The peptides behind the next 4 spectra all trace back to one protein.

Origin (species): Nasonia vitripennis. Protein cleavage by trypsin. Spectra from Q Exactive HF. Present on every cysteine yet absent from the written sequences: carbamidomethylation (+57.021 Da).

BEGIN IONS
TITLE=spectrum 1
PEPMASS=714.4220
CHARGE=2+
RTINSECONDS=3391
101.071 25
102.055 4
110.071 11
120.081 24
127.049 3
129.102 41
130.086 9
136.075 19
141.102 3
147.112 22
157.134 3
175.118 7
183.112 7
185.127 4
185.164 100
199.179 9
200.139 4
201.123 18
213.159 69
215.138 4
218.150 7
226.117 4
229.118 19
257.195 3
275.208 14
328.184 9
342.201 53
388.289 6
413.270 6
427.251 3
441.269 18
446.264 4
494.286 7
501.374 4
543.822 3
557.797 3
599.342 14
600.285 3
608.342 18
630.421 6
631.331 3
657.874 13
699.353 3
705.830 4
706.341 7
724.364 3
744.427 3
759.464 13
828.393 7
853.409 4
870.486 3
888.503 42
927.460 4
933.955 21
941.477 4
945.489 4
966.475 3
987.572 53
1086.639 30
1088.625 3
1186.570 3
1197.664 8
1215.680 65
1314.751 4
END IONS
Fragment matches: E immonium 102.055, y1-H2O 129.102, y1-NH3 130.086, y1 147.112, a2 185.164, int(VE-CO) 201.123, b2 213.159, int(VE) 229.118, y2-H2O 257.195, y2 275.208, int(VEV) 328.184, b3 342.201, y3 388.289, int(VEVV) 427.251, b4 441.269, y8++ 494.286, y4 501.374, y9++ 543.822, y10-H2O++ 599.342, y10++ 608.342, y5 630.421, y11++ 657.874, y6 759.464, y7-H2O 870.486, y7 888.503, b8 927.460, y8 987.572, y9 1086.639, y10-H2O 1197.664, y10 1215.680, y11 1314.751
Top candidate: IVEVVEEELIKK
Probability: 99%

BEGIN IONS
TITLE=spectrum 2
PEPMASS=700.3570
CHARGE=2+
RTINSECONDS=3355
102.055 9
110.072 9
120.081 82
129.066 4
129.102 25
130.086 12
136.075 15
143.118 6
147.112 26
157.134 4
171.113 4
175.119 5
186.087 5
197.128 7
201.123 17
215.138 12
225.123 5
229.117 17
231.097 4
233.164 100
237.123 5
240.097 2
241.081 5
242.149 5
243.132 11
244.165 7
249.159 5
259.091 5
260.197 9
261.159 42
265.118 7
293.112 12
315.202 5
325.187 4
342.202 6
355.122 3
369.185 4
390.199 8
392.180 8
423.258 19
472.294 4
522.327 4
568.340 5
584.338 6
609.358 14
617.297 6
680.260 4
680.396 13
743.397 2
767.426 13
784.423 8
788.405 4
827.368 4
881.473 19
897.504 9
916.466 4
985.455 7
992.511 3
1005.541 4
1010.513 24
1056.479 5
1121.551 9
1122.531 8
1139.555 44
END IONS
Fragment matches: E immonium 102.055, F immonium 120.081, y1-H2O 129.102, y1-NH3 130.086, Y immonium 136.075, y1 147.112, int(LE-CO) 215.138, int(LE-H2O) 225.123, int(EE-CO) 231.097, a2 233.164, int(EE-H2O) 241.081, int(LE) 243.132, int(EE) 259.091, y2 260.197, b2 261.159, b3 390.199, y3 423.258, y4 522.327, y5 609.358, y6 680.396, y7 767.426, y8 881.473, y9-H2O 992.511, y9 1010.513, y10-H2O 1121.551, y10 1139.555
Top candidate: FLEENSASVYIK
Probability: 99%

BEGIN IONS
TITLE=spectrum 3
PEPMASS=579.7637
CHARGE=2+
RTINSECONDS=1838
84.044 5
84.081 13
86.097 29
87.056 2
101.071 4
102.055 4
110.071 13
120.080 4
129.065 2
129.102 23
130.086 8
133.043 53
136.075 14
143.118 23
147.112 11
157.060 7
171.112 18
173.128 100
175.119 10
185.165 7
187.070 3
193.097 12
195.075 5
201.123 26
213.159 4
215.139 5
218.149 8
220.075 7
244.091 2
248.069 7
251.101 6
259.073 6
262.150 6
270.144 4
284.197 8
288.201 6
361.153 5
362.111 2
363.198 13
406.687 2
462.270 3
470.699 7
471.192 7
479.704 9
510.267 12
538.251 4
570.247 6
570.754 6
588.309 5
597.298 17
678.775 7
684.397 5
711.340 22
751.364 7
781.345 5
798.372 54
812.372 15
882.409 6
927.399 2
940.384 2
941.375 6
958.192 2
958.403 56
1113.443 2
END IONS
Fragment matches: L/I immonium 86.097, N immonium 87.056, F immonium 120.080, C(cam) immonium 133.043, a2 173.128, y1 175.119, b2 201.123, int(CS-CO) 220.075, int(CS) 248.069, y2 262.150, b3 361.153, int(CSN) 362.111, y3 363.198, y8-H2O++ 470.699, y8-NH3++ 471.192, y8++ 479.704, y4 510.267, parent-H2O++ 570.754, y5 597.298, y6 711.340, y7-NH3 781.345, y7 798.372, y8-H2O 940.384, y8-NH3 941.375, y8 958.403
Top candidate: SLCSNSFTSR
Probability: 99%

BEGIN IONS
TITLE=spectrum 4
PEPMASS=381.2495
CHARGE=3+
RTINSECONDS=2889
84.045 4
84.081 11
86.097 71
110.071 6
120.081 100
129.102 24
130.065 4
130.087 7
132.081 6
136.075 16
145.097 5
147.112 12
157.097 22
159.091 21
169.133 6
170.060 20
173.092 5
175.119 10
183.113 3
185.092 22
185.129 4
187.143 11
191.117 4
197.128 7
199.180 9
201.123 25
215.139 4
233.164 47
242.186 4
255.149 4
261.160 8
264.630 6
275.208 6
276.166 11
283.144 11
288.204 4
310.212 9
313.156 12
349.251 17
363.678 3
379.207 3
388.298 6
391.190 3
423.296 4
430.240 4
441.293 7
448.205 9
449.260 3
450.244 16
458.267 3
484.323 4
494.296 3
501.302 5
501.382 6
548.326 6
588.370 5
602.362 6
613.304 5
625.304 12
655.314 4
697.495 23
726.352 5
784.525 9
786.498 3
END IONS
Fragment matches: K-NH3 immonium 84.081, L/I immonium 86.097, F immonium 120.081, y1-H2O 129.102, y1-NH3 130.087, y1 147.112, int(PS-CO) 157.097, int(PV-CO) 169.133, int(PS) 185.092, int(PV) 197.128, a2 233.164, int(IK) 242.186, b2 261.160, y2 275.208, int(PVI) 310.212, y6++ 349.251, int(PVII) 423.296, y8++ 441.293, int(PSPVI) 494.296, y6 697.495, y7 784.525
Top candidate: FLPSPVIIKK
Probability: 99%

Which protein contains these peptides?
Cullin family profile domain-containing protein (100123007, A0A7M7HA55).

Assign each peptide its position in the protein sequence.
SLCSNSFTSR (16-25), FLEENSASVYIK (243-254), IVEVVEEELIKK (279-290), FLPSPVIIKK (763-772).

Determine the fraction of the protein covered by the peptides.
Sequence coverage: 44/797 residues, 6%.